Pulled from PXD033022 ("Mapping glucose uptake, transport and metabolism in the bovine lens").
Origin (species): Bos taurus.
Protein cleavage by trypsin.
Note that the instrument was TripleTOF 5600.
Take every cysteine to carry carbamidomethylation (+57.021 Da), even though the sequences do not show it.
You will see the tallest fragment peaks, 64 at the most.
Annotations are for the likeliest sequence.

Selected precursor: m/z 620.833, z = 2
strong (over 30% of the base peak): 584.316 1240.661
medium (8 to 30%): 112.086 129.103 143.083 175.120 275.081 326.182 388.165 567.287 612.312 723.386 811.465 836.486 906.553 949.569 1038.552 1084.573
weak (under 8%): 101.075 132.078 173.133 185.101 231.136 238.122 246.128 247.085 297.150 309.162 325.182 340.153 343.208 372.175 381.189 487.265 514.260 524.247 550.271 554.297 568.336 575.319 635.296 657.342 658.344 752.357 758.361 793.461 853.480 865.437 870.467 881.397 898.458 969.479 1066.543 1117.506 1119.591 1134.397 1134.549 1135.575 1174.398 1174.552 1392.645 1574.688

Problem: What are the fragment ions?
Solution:
imm. R-NH3	112.086
y1	175.120
a2	247.085
b2	275.081
y3-NH3	326.182
y3	343.208
b3	388.165
y5	487.265
y6-NH3	567.287
y6	584.316
parent-NH3++	612.312
b5	657.342
y7-NH3	723.386
y8-NH3	836.486
a8	870.467
b8	898.458
y9-NH3	949.569
a10	1038.552
b10	1066.543
parent	1240.661

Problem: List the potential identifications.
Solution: NCLLRPGSPAR 0.99